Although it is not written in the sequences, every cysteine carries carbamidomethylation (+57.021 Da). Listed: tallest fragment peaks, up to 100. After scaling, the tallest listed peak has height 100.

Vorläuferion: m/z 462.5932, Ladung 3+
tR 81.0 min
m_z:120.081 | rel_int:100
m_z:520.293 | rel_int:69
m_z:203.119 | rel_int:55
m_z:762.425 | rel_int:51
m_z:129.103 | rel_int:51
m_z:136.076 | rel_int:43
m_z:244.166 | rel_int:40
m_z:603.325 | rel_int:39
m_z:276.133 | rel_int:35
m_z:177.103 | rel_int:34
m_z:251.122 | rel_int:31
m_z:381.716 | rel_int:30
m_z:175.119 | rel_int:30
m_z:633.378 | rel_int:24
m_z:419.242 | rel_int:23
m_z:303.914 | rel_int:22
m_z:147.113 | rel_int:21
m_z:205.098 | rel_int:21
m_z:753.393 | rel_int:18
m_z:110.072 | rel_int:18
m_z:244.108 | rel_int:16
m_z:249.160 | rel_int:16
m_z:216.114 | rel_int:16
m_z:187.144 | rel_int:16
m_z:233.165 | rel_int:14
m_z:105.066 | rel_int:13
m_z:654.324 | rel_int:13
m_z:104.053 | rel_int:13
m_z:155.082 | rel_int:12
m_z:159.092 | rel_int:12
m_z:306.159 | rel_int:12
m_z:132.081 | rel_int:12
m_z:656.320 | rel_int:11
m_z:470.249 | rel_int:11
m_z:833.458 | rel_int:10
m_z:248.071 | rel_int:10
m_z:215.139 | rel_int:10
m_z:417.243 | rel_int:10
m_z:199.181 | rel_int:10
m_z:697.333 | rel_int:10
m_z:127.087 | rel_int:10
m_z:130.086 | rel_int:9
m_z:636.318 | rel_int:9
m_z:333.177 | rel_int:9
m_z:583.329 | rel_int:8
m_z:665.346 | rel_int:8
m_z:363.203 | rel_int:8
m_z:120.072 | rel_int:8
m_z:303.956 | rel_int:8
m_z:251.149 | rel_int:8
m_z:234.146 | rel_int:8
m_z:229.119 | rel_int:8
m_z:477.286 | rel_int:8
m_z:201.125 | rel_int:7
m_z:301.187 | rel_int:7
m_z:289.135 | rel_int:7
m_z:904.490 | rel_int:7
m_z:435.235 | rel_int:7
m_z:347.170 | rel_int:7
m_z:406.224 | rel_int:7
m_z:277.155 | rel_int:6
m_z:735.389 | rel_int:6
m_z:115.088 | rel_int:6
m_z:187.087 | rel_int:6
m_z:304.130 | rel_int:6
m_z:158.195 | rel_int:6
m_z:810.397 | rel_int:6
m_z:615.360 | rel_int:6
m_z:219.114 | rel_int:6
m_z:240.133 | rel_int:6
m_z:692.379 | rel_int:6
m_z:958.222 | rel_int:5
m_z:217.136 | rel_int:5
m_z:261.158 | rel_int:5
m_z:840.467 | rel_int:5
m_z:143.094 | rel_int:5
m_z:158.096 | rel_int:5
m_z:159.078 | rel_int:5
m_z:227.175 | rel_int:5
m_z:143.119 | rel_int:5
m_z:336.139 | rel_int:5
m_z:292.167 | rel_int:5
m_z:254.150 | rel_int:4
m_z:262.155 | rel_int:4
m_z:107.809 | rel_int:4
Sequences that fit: {"GFYKGTVLTLMR": "99%"}
Modified residues: none
Molecular formula: C64H104N16O16S
Calculated monoisotopic mass: 1384.7537 Da
Error: +2.9 ppm
Explained intensity: 34%
Source protein: Mitochondrial carnitine/acylcarnitine carrier protein (Slc25a20, Q9Z2Z6)
Position in protein: 167-178
Residues the ladder does not order: G1-F2, Y3-G5
Identified fragments: 104.05 [Imm-M]; 120.08 [Imm-F]; 136.08 [Imm-Y]; 175.12 [y1]; 177.10 [a2]; 187.09 [b2-H2O]; 205.10 [b2]; 289.14 [y2-NH3]; 306.16 [y2]; 417.24 [y7++]; 419.24 [y3]; 520.29 [y4]; 615.36 [y5-H2O]; 633.38 [y5]; 636.32 [b6-H2O]; 654.32 [b6]; 735.39 [b7-H2O]; 753.39 [b7]

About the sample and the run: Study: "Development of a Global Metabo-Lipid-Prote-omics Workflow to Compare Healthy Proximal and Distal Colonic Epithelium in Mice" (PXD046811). Taxon: Mus musculus. Sample details: genotype: wild type; health: healthy. Enzyme used for proteolysis: trypsin. The peptide ions were fragmented by HCD; the mass spectrometer was Q Exactive HF-X.